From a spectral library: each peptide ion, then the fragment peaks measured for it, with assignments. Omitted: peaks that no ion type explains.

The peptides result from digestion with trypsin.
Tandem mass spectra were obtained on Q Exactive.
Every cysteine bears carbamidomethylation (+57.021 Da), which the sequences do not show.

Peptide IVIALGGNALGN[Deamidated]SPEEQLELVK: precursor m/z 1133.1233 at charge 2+
185.165   23 "a2"
213.160   49 "b2"
246.182   12 "y2"
284.197   25 "int. VIA"
298.213   26 "int. IAL"
300.131   9 "int. GGNA"
326.244   39 "b3"
369.287   13 "a4"
397.281   59 "b4"
484.206   13 "int. PEEQ"
488.309   16 "y4"
601.394   12 "y5"
729.455   8 "y6"
809.488   39 "b9"
1084.590   52 "y9"
1171.623   58 "y10"
1286.655   21 "y11"
1343.674   100 "y12"
1456.759   51 "y13"
1527.785   10 "y14"
1698.861   9 "y16"
1755.885   20 "y17"
1868.967   10 "y18"
Certainty: 99%